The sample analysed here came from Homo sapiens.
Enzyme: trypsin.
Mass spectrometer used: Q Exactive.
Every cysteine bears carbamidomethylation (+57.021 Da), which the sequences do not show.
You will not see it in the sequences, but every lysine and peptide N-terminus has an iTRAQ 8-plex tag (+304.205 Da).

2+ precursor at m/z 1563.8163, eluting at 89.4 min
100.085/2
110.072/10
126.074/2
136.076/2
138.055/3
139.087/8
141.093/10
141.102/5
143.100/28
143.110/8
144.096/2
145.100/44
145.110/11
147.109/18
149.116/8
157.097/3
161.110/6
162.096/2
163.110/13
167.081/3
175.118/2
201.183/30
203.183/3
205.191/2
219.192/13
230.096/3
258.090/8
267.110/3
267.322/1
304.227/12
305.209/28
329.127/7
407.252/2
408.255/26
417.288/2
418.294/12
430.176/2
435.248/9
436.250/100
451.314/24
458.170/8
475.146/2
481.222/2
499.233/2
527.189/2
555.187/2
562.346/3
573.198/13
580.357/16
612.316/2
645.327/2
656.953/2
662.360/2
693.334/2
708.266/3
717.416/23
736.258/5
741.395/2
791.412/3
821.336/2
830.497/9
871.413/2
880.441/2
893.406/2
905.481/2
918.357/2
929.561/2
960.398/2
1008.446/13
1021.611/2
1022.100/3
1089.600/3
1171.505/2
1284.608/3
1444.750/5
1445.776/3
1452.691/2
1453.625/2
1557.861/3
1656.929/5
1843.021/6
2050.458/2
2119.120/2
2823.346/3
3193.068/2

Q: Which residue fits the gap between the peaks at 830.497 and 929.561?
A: Measured gap 99.064 versus residue mass 99.068: a match to valine (V).

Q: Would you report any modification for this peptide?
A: None.

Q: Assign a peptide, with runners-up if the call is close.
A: MPCAEDYLSVVLNQLCVLHEK
Posterior probability: 99%

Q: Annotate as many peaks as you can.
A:
110.07 Imm-H
136.08 Imm-Y
305.21 whole tag
329.13 internal-PCA
408.26 a1+
436.25 b1+
451.31 y1+
458.17 internal-PCAE
562.35 y2-H2O+
580.36 y2+
693.33 b3+
717.42 y3+
736.26 internal-PCAEDY
830.50 y4+
893.41 b5+
929.56 y5+
1008.45 b6+
1089.60 y6+
1171.51 b7+
1284.61 b8+
1444.75 y9+
1452.69 b10-H2O+
1557.86 y10+
1656.93 y11+
1843.02 y13+